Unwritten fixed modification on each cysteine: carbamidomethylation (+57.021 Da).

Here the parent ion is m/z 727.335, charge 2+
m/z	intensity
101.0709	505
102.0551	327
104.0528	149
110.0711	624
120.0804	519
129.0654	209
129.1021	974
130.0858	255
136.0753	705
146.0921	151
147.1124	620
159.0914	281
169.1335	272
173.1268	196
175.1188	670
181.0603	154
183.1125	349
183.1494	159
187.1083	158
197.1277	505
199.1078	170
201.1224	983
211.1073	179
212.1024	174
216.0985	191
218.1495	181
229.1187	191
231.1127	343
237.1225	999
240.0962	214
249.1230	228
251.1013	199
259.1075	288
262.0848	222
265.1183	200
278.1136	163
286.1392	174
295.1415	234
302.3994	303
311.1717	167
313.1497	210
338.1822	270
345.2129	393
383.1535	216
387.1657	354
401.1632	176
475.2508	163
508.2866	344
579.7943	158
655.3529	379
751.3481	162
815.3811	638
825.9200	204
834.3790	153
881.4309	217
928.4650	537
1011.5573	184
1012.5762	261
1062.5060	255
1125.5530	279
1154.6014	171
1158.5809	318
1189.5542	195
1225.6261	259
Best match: TYNM[+15.9949]LCFGIYR [99%]
PTMs: oxidation on M4; Monoisotopic mass: 1452.6530 Da; Intensity explained: 29%; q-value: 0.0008; Neutral mass: 1452.655 Da; Stretches of unproven order: T1-Y2, N3-M4, G8-I9
Peak assignments:
175.1188,y1+ +R
338.1822,y2+ +Y
508.2866,y4+ +GI
655.3529,y5+ +F
815.3811,y6+ +C
928.4650,y7+ +L
1189.5542,y9+ +NM[+15.9949]
265.1183,b2+ +TY
1125.5530,y9-CH4SO+
237.1225,a2+
104.0528,immonium M
120.0804,immonium F
136.0753,immonium Y

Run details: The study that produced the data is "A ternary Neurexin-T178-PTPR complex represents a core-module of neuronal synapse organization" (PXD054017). Organisms in this study: Mus musculus and Rattus norvegicus. Sample conditions: material: brain membrane fraction; treatment: none (input membranes); method: Q Exactive HF-X, HCD top25. The digestion used trypsin. Fragmented using HCD.